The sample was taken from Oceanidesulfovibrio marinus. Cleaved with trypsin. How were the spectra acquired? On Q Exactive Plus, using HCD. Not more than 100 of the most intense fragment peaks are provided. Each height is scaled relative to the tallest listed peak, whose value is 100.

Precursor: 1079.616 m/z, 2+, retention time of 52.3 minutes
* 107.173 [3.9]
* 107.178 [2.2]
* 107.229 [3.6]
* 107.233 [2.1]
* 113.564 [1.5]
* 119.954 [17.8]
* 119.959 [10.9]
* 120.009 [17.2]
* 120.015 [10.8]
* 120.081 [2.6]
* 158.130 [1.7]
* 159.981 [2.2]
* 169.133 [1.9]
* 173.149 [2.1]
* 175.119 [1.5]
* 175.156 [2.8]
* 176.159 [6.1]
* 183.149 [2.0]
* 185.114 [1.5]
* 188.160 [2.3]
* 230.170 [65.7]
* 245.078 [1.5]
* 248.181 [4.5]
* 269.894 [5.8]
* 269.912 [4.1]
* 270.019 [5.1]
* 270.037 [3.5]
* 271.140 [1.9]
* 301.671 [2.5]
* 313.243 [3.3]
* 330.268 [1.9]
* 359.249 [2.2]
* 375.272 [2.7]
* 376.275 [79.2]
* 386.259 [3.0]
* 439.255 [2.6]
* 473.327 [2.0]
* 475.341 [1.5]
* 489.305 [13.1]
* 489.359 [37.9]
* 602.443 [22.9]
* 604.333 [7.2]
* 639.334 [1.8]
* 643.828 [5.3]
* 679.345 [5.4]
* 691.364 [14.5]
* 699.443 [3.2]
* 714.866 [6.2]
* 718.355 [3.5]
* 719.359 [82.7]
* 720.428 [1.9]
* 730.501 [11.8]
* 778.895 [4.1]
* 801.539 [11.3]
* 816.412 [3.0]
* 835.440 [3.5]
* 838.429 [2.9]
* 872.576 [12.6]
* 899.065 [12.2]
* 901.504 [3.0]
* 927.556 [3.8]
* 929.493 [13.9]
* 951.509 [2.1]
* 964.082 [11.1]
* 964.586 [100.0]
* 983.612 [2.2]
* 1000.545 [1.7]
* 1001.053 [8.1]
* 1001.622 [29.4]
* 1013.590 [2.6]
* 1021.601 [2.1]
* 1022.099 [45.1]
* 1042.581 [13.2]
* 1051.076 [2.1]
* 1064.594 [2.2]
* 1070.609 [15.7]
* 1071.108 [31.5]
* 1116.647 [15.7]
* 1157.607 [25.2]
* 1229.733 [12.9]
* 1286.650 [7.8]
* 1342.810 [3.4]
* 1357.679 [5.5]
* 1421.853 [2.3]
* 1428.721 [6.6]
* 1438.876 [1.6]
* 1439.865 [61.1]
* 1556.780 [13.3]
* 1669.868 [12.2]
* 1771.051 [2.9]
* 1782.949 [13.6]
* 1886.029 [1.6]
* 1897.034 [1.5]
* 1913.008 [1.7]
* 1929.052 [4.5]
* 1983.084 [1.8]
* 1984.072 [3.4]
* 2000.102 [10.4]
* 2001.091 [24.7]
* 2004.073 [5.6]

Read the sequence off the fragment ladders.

Since the precursor at m/z 1079.616 has charge 2+, its neutral mass is 2157.217 Da.

Stepping through the y ions from the C-terminus, beginning from water plus a proton (19.018):
y1 376.275: +357.257 = K(+229.16)
y2 489.359: +113.084 = L/I
y3 602.443: +113.084 = L/I
y4 730.501: +128.058 = Q
y5 801.539: +71.038 = A
y6 872.576: +71.037 = A
y7 1001.622: +129.046 = E
y8 1116.647: +115.025 = D
y9 1229.733: +113.086 = L/I
y10 1342.810: +113.077 = L/I
y11 1439.865: +97.055 = P
Final y -> MH+: 718.36 = a stretch of undetermined residues

Series: b; read from: N-terminus; start: a proton (1.007):
b? 719.359: +718.352 = a stretch of undetermined residues
b? 816.412: +97.053 = P
b? 929.493: +113.081 = L/I
b? 1042.581: +113.088 = L/I
b? 1157.607: +115.026 = D
b? 1286.650: +129.043 = E
b? 1357.679: +71.029 = A
b? 1428.721: +71.042 = A
b? 1556.780: +128.059 = Q
b? 1669.868: +113.088 = L/I
b? 1782.949: +113.081 = L/I
The gap from the last b ion to the whole peptide (MH+, less water) is 357.27, which corresponds to K(+229.16)

The steps fix <718.352>PLLDEAAQLLK[TMT6plex], where a mass stands for residues that they leave open. Each L may be isoleucine.

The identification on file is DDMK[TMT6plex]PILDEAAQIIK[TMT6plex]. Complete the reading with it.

718.352 Da is DDMK[TMT6plex], whose residues add up to 718.352.
Calculated mass 2157.212 Da; observed 2157.217 Da.

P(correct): 99%
Annotation: {"y1": 376.275, "y2": 489.359, "y3": 602.443, "y4": 730.501, "y5": 801.539, "y6": 872.576, "y7": 1001.622, "y8": 1116.647, "y9": 1229.733, "y10": 1342.810, "y11": 1439.865, "y12 2+": 899.065, "y13 2+": 964.586, "y14 2+": 1022.099, "b4": 719.359, "b5": 816.412, "b6": 929.493, "b7": 1042.581, "b8": 1157.607, "b9": 1286.650, "b9 2+": 643.828, "b10": 1357.679, "b10 2+": 679.345, "b11": 1428.721, "b11 2+": 714.866, "b12": 1556.780, "b12 2+": 778.895, "b13": 1669.868, "b13 2+": 835.440, "b14": 1782.949, "y1-NH3": 359.249, "y7-H2O": 983.612, "y11-H2O": 1421.853, "y14-NH3 2+": 1013.590, "a4": 691.364, "a6": 901.504, "parent-H2O 2+": 1070.609, "parent-NH3 2+": 1071.108, "internal DE": 245.078, "internal AAQ": 271.140, "internal PILD": 439.255, "internal MK[TMT6plex]": 489.305, "internal DMK[TMT6plex]": 604.333, "internal PILDEA": 639.334, "internal MK[TMT6plex]PI": 699.443, "intact tag": 230.170}